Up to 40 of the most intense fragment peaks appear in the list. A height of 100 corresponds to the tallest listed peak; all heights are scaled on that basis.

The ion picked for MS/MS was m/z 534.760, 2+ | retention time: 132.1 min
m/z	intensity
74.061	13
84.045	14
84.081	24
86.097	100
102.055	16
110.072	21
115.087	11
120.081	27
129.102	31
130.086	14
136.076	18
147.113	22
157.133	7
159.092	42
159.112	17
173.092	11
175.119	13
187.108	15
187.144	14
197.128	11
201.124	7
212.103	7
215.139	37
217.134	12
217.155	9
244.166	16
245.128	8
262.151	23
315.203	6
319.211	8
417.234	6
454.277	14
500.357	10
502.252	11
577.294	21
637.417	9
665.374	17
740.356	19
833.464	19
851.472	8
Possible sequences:
1. AAWYTVDSR (99%)
Mods: none
Monoisotopic mass: 1067.5036 Da
Backbone bonds with an ion: 4 of 8
Precursor neutral mass: 1067.505 Da
Marked peaks: immonium W = 159.092, y2 = 262.151, y5 = 577.294, y6 = 740.356, immonium Y = 136.076, y1 = 175.119, immonium T = 74.061, a2 = 115.087, y2-NH3 = 245.128

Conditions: Organism of origin: Danio rerio. Sample conditions: material: whole brain homogenate. Cleavage enzyme: trypsin. The peptides were measured on Q Exactive.